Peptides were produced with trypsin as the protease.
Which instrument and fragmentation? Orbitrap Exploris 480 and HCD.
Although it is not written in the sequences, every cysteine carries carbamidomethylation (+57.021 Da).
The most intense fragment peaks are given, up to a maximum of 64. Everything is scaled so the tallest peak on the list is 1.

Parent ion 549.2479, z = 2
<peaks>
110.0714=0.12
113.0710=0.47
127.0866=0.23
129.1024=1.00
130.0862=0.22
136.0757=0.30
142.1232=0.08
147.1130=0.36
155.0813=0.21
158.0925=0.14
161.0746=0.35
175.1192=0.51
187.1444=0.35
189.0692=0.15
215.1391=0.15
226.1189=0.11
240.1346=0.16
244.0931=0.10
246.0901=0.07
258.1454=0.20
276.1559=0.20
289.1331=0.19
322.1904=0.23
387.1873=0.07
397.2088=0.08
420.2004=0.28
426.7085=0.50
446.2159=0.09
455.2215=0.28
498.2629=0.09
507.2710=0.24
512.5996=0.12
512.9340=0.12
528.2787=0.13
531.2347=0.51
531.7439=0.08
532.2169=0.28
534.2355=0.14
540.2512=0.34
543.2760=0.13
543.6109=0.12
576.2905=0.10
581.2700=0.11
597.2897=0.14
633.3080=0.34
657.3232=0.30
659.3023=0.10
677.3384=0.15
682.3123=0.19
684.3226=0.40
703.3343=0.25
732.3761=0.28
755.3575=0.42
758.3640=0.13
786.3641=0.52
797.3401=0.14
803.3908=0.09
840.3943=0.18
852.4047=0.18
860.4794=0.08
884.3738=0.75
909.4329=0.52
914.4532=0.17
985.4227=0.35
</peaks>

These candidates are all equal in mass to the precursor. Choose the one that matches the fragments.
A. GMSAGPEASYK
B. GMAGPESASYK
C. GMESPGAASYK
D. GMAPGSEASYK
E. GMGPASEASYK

GMGPASEASYK, listed as E. Per candidate, the matched b and y ions number 6 for A, 6 for B, 5 for C, 7 for D and 11 for E.

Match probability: 0.90
Assignments: 147.1130: y1, 397.2088: y3, 597.2897: y5, 684.3226: y6, 755.3575: y7, 852.4047: y8, 426.7085: y8++, 909.4329: y9, 455.2215: y9++, 189.0692: b2, 246.0901: b3, 129.1024: y1-H2O, 130.0862: y1-NH3, 446.2159: y9-H2O++, 161.0746: a2, 540.2512: parent-H2O++, 226.1189: internal GPA, 136.0757: immonium Y